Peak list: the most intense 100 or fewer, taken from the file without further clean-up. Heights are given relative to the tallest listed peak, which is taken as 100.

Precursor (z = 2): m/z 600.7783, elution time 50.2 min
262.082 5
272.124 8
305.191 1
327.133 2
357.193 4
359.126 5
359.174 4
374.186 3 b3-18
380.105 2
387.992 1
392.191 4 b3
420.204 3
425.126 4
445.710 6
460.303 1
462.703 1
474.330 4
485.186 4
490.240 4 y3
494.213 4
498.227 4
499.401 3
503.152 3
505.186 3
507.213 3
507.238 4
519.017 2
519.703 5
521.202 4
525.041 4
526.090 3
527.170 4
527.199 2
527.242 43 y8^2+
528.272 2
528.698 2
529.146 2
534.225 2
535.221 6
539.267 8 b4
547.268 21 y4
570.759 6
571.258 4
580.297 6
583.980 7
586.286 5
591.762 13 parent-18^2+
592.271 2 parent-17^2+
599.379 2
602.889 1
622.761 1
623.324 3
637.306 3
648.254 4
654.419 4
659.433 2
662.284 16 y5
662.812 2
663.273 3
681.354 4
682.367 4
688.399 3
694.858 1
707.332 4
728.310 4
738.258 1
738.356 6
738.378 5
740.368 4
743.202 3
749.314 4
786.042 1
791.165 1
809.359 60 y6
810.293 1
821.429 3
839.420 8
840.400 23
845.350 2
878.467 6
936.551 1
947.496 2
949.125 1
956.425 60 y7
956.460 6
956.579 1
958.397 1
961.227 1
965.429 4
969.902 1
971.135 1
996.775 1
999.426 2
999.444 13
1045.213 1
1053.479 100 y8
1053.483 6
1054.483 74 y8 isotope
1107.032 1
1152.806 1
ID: FPFFDGWER (99%)
Modifications: none; Explained intensity: 57%; Bond coverage: 6 of 8; Protein: Glutathione S-transferase (CCNA_00260, A0A0H3C456); Residues: 215-223; Species: Caulobacter vibrioides; Neutral mass: 1199.542 Da

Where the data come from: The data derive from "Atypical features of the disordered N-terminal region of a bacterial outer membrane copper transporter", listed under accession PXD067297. The sample is from Caulobacter vibrioides NA1000. Sample details: strain: NA1000; medium: PYE. Protease used: trypsin. Data were collected on timsTOF Pro.